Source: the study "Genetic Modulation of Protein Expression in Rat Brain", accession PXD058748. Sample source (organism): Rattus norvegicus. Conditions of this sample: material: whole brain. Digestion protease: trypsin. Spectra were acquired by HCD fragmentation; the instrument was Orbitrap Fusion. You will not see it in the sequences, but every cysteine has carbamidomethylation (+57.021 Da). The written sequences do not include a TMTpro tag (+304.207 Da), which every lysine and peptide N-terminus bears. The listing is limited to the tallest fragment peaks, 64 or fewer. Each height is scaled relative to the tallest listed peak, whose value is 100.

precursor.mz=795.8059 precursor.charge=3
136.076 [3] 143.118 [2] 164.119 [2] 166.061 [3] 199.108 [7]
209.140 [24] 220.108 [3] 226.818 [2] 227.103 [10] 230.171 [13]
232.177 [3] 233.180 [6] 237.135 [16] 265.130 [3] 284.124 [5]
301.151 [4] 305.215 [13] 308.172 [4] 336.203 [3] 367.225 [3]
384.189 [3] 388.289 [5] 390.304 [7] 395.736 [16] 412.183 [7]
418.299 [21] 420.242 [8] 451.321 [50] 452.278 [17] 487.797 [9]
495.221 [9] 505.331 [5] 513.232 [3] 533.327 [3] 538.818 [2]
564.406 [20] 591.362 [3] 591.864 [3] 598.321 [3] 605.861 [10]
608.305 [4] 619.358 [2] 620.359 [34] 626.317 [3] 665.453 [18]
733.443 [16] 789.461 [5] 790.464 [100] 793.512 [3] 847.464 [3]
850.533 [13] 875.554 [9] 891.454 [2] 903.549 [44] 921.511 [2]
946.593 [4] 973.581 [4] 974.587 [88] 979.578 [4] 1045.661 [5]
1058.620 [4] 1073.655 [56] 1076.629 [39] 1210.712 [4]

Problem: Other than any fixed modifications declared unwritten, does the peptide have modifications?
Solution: No, nothing to report.

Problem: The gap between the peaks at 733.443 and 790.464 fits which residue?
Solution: The match is glycine (G): gap 57.021, residue mass 57.021.

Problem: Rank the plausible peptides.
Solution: ISDLGLAVHVPEGQTIK
Confidence in the match: near certain, 99%

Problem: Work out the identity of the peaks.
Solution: {"790.464": "b5", "974.587": "b7", "1073.655": "b8", "451.321": "y1", "903.549": "b6", "1076.629": "y7", "620.359": "b3", "209.140": "VH-CO internal", "418.299": "b1", "564.406": "y2", "665.453": "y3", "733.443": "b4", "237.135": "VH internal", "305.215": "cleaved tag", "850.533": "y5", "227.103": "PE internal", "605.861": "b9²⁺", "875.554": "a6", "390.304": "a1", "199.108": "PE-CO internal", "412.183": "PEGQ internal", "505.331": "b2", "1045.661": "a8", "284.124": "PEG internal", "308.172": "AVH internal", "1210.712": "b9", "1058.620": "y7-H2O", "979.578": "y6", "946.593": "a7", "336.203": "VHV internal", "793.512": "y4", "513.232": "PEGQT internal", "626.317": "PEGQTI internal", "538.818": "y7²⁺"}